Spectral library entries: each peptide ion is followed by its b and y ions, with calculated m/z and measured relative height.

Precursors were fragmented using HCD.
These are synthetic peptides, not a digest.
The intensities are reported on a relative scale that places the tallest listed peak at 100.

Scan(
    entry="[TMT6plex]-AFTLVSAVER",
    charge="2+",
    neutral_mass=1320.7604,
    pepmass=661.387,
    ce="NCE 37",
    m_z=[175.119, 301.207, 304.162, 403.230, 448.276, 474.267, 549.323, 561.299, 660.367, 662.407, 761.476, 773.452, 848.508, 874.499, 919.545, 1018.613, 1021.568, 1147.656],
    y=[66, 36, 5, 3, 17, 5, 29, 10, 11, 100, 24, 11, 19, 16, 16, 7, 23, 10],
    label=["y1", "b1", "y2", "y3", "b2", "y4", "b3", "y5", "y6", "b4", "b5", "y7", "b6", "y8", "b7", "b8", "y9", "b9"]
)

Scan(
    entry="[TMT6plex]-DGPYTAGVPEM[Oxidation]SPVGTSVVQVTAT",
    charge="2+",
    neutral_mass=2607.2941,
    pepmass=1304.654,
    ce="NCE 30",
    m_z=[345.197, 519.277, 662.335, 763.382, 834.419, 891.441, 962.515, 990.509, 1158.636, 1216.605, 1363.640, 1450.672, 1618.799, 1646.793, 1990.963],
    y=[3, 3, 4, 4, 9, 13, 13, 100, 2, 3, 5, 8, 6, 6, 1],
    label=["b1", "y5", "b4", "b5", "b6", "b7", "y10", "b8", "y12", "b10", "b11", "b12", "y16", "b14", "b18"]
)

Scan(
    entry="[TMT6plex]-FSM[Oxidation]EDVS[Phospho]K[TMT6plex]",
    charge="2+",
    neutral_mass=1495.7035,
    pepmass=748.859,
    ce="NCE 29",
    m_z=[376.276, 377.239, 464.271, 543.274, 611.306, 642.343, 740.349, 855.376, 954.444],
    y=[100, 68, 33, 12, 15, 21, 47, 75, 14],
    label=["y1", "b1", "b2", "y2", "b3", "y3", "b4", "b5", "b6"]
)

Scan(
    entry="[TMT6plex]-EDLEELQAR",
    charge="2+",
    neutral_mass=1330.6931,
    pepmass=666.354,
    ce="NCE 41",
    m_z=[175.119, 246.156, 359.213, 374.215, 474.240, 487.299, 587.324, 616.341, 716.366, 745.384, 845.409, 858.468, 958.493, 973.495, 1086.552],
    y=[50, 12, 16, 7, 59, 34, 30, 23, 58, 9, 100, 54, 26, 24, 10],
    label=["y1", "y2", "b1", "y3", "b2", "y4", "b3", "y5", "b4", "y6", "b5", "y7", "b6", "y8", "b7"]
)

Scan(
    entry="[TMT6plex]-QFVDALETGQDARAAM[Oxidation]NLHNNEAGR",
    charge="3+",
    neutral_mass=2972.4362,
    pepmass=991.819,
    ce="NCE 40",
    m_z=[120.081, 175.119, 232.140, 303.178, 358.229, 432.220, 505.297, 546.263, 604.366, 660.306, 719.393, 770.874, 790.430, 797.365, 830.928, 903.514, 910.449, 1024.492, 1032.556, 1133.604, 1433.711],
    y=[6, 37, 11, 39, 81, 8, 52, 14, 31, 20, 100, 4, 55, 25, 10, 34, 12, 17, 37, 6, 12],
    label=["immonium F", "y1", "y2", "y3", "b1", "y4", "b2", "y5", "b3", "y6", "b4", "y14++", "b5", "y7", "b13++", "b6", "y8", "y9", "b7", "b8", "b11"]
)

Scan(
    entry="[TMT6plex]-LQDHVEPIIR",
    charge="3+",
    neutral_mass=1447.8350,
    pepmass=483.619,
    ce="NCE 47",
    m_z=[175.119, 249.674, 288.203, 343.254, 362.203, 401.287, 411.737, 471.313, 498.340, 586.340, 627.382, 723.399, 726.451],
    y=[48, 1, 10, 45, 15, 7, 1, 32, 44, 100, 9, 8, 6],
    label=["y1", "y4++", "y2", "b1", "b4++", "y3", "b5++", "b2", "y4", "b3", "y5", "b4", "y6"]
)

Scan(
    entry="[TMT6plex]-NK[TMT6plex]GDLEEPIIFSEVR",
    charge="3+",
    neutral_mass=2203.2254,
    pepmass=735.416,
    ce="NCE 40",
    m_z=[175.119, 274.187, 344.213, 351.239, 379.750, 403.230, 437.263, 490.262, 493.805, 558.327, 622.848, 637.330, 671.374, 701.471, 727.916, 750.414, 784.458, 863.499, 873.519, 931.017, 960.551, 986.604, 1015.564, 1089.594, 1115.646, 1218.636, 1244.689, 1331.721, 1341.741, 1446.747, 1503.769],
    y=[31, 41, 8, 3, 3, 3, 100, 8, 13, 41, 51, 17, 39, 1, 26, 22, 6, 9, 13, 2, 49, 3, 5, 14, 7, 6, 8, 18, 1, 1, 3],
    label=["y1", "y2", "b1", "b2++", "b3++", "y3", "b4++", "y4", "b5++", "b6++", "b7++", "y5", "b8++", "b2", "b9++", "y6", "b10++", "y7", "b4", "y14++", "y8", "b5", "b14++", "y9", "b6", "y10", "b7", "y11", "b8", "y12", "y13"]
)

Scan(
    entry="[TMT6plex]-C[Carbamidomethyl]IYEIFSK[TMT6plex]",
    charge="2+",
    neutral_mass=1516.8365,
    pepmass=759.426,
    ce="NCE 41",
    m_z=[376.276, 390.201, 463.308, 503.285, 610.376, 666.348, 723.460, 795.391, 852.503, 908.475, 1015.566, 1055.543, 1128.650, 1142.575],
    y=[28, 100, 37, 42, 41, 33, 22, 88, 13, 26, 18, 9, 9, 3],
    label=["y1", "b1", "y2", "b2", "y3", "b3", "y4", "b4", "y5", "b5", "y6", "b6", "y7", "b7"]
)

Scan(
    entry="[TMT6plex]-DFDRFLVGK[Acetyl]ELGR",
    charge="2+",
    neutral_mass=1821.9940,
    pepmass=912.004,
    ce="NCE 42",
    m_z=[175.119, 232.140, 345.197, 345.224, 474.267, 492.266, 607.292, 608.862, 644.373, 666.375, 675.374, 701.394, 739.909, 763.394, 800.462, 1060.615],
    y=[100, 23, 40, 40, 8, 13, 61, 24, 8, 10, 10, 35, 10, 7, 26, 17],
    label=["y1", "y2", "b1", "y3", "y4", "b2", "b3", "y10++", "y5", "y11++", "b9++", "y6", "y12++", "b4", "y7", "y9"]
)

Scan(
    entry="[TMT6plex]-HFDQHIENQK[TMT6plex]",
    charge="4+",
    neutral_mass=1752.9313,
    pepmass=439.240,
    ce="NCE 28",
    m_z=[184.118, 252.671, 257.652, 298.819, 309.692, 315.166, 336.514, 367.229, 376.276, 379.195, 379.528, 417.542, 447.725, 460.228, 504.267, 504.334, 514.298, 568.788, 618.377, 620.828, 625.809, 629.324, 747.420, 757.383, 894.442],
    y=[9, 3, 1, 8, 2, 11, 6, 28, 84, 9, 26, 24, 100, 2, 15, 12, 3, 25, 14, 1, 27, 17, 4, 31, 4],
    label=["b1++", "y2++", "b2++", "b5+++", "y3++", "b3++", "b6+++", "b1", "y1", "b4++", "b7+++", "b8+++", "b5++", "b9+++", "b6++", "y2", "b2", "b7++", "y3", "y8++", "b8++", "b3", "y4", "b4", "b5"]
)

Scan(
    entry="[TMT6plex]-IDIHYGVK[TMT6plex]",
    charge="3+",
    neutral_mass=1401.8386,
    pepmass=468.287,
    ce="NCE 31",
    m_z=[343.254, 348.218, 354.716, 376.276, 416.748, 436.247, 458.281, 464.758, 473.290, 475.344, 532.366, 571.365, 695.429, 708.424, 832.488],
    y=[4, 2, 37, 30, 13, 4, 93, 11, 8, 16, 92, 100, 88, 25, 2],
    label=["b1", "y4++", "b4++", "y1", "y5++", "b5++", "b2", "b6++", "y6++", "y2", "y3", "b3", "y4", "b4", "y5"]
)